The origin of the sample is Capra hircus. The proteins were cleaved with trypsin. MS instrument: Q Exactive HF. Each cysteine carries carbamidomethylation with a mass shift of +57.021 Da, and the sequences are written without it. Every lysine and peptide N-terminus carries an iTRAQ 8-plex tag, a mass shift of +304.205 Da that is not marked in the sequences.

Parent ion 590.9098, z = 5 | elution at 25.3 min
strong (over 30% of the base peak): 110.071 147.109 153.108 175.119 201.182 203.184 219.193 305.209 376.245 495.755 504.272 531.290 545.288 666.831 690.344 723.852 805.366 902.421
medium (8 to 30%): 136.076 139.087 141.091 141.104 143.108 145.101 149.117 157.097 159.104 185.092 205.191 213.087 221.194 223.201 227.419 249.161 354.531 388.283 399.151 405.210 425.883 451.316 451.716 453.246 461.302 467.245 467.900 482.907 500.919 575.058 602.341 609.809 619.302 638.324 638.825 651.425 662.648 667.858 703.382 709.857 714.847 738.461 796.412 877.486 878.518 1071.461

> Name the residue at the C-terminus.
Arginine, i.e. R.

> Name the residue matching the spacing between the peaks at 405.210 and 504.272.
Gap: 99.062 | Match: valine (V) | Residue mass: 99.068

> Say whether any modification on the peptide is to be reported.
No, none.

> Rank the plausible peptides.
APEHGHGVEGGNVAKPDADVTER
Confidence in the match: 99%

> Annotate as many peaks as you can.
m/z 175.119: y1+
m/z 405.210: y3+
m/z 504.272: y4+
m/z 619.302: y5+
m/z 690.344: y6+
m/z 805.366: y7+
m/z 902.421: y8+
m/z 451.716: y8++
m/z 667.858: y9++
m/z 703.382: y10++
m/z 376.245: b1+
m/z 602.341: b3+
m/z 796.412: b5+
m/z 467.245: b6++
m/z 495.755: b7++
m/z 545.288: b8++
m/z 609.809: b9++
m/z 638.324: b10++
m/z 425.883: b10+++
m/z 666.831: b11++
m/z 723.852: b12++
m/z 482.907: b12+++
m/z 714.847: b12-H2O++
m/z 157.097: internal GV
m/z 185.092: internal PD-CO
m/z 213.087: internal PD
m/z 399.151: internal PDAD
m/z 110.071: Imm-H
m/z 305.209: tag ion
m/z 638.825: b10++ 13C